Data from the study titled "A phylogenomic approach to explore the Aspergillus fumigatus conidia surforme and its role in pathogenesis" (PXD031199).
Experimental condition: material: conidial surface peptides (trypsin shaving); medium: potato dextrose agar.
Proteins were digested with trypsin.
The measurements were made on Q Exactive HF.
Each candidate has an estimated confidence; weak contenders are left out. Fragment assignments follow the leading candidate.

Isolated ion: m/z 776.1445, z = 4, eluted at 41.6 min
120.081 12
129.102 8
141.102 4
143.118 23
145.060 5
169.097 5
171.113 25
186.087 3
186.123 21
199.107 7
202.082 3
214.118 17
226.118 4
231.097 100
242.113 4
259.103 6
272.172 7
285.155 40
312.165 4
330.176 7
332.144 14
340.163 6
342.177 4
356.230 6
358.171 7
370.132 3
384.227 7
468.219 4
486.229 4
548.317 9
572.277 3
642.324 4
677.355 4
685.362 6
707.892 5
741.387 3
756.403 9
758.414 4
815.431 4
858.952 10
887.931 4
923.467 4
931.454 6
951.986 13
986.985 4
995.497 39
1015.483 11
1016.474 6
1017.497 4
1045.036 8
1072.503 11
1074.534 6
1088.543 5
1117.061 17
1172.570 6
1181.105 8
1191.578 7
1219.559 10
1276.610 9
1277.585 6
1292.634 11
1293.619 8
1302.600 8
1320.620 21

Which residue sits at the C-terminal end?
Lysine, i.e. K.

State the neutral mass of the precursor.
Mass (neutral) 3100.549 Da, computed as (m/z − 1.00728) × 4.

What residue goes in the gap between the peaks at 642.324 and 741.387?
Here the gap is 99.063, a match for valine (V) with its residue mass of 99.068.

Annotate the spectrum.
y5 548.317 | y6 +E 677.355 | y14++ 707.892 | y15++ +T 758.414 | y16++ +N 815.431 | y17++ +S 858.952 | y18++ +E 923.467 | y19++ +G 951.986 | y20++ +S 995.497 | y21++ +V 1045.036 | y22++ +S 1088.543 | y23++ +G 1117.061 | y24++ +Q 1181.105 | b2 +AV 171.113 | b3 +N 285.155 | b4 +V 384.227 | b8 642.324 | b9 +V 741.387 | y1-H2O 129.102 | y6-H2O++ 330.176 | y20-NH3++ 986.985 | y24-NH3++ 1172.570 | a2 143.118 | a4 356.230 | internal-GSG 202.082 | internal-GGV 214.118 | internal-GPA 226.118 | internal-GSGG 259.103 | internal-GGVQ 342.177 | internal-NVGS 358.171

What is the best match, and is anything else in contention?
1. AVNVGSGGVQGSVSGESNTALRGPATAESSARK (0.99)

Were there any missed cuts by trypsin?
Missed cleavages: 2; C-terminal to R22 and R32.